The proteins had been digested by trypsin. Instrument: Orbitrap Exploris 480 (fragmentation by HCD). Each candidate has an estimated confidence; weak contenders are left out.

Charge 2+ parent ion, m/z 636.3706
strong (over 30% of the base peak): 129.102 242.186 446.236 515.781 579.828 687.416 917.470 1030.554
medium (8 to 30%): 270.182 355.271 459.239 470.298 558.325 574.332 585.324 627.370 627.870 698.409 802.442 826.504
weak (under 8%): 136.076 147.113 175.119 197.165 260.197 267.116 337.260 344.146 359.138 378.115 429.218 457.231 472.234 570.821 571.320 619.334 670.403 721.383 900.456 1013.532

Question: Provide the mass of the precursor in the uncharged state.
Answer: Evaluating 2 × (m/z − 1.00728) gives 1270.727 Da.

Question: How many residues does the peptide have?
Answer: Peptide length = 11 residues.

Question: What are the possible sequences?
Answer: LKIDDIKPSSR
How sure: confident, 99%
Competing matches: none

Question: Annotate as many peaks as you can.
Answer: 175.119 [y1] | 242.186 [b2] | 337.260 [b3-H2O] | 344.146 [internal-IDD] | 355.271 [b3] | 446.236 [y4] | 457.231 [internal-IDDI] | 459.239 [y8^2] | 470.298 [b4] | 515.781 [y9^2] | 570.821 [y10-H2O^2] | 571.320 [y10-NH3^2] | 574.332 [y5] | 579.828 [y10^2] | 585.324 [b5] | 627.370 [prec-H2O^2] | 627.870 [prec-H2O^2+i] | 687.416 [y6] | 698.409 [b6] | 802.442 [y7] | 826.504 [b7] | 917.470 [y8] | 1013.532 [y9-NH3] | 1030.554 [y9]

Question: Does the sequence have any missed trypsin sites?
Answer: 1 altogether: after K2.